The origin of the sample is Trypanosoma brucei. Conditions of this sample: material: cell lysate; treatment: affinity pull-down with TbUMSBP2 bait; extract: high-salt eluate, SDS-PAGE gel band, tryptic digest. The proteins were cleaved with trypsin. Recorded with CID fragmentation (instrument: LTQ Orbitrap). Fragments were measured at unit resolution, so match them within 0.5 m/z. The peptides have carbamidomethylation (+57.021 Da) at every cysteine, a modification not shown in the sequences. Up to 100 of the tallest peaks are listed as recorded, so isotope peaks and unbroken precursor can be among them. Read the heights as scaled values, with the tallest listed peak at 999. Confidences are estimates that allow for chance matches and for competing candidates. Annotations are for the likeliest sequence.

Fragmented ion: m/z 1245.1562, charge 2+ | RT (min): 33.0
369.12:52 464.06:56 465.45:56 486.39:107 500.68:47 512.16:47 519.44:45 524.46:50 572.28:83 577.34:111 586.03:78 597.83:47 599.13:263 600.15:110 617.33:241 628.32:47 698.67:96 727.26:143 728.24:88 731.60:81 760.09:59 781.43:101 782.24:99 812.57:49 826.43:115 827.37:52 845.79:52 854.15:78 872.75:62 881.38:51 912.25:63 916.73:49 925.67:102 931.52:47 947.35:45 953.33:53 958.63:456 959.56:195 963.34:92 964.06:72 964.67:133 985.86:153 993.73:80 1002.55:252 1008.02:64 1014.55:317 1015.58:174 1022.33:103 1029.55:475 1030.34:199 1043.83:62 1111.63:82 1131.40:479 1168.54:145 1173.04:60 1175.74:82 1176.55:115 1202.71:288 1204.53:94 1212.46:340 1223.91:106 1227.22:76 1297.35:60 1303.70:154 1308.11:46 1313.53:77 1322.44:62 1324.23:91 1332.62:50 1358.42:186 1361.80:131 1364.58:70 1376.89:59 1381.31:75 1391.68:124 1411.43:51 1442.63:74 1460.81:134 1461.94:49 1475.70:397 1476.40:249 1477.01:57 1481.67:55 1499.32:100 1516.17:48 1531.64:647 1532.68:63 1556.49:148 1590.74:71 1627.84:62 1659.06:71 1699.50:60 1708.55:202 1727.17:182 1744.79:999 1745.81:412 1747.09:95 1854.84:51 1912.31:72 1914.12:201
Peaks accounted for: 577.34 y5+; 958.63 y9+; 1029.55 y10+; 1176.55 y11+; 1475.70 y14+; 1590.74 y15+; 1744.79 y17+; 1002.55 y19++; 1131.40 y22++; 486.39 b5+; 617.33 b6+; 1014.55 b10+; 1212.46 b12+; 1313.53 b13+; 1460.81 b14+; 1531.64 b15+; 1854.84 y18-H2O+; 369.12 b4-H2O+; 599.13 b6-H2O+; 727.26 b7-H2O+; 881.38 b9-H2O+; 1442.63 b14-H2O+; 600.15 b6-H2O+ iso1; 959.56 y9+ iso1; 1015.58 b10+ iso1; 1461.94 b14+ iso1; 1532.68 b15+ iso1; 1745.81 y17+ iso1
ID: VETGVMKPGDVVTFAPANVTTEVK
Match probability: 0.99
Modified residues: none
Monoisotopic mass: 2488.2883 Da
Matched intensity: 51%
Bonds covered: 11 of 23
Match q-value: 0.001
Precursor neutral mass: 2488.298 Da
Residues the ladder does not order: V1-E2, T3-V5, P8-G9, P16-V19, T20-K24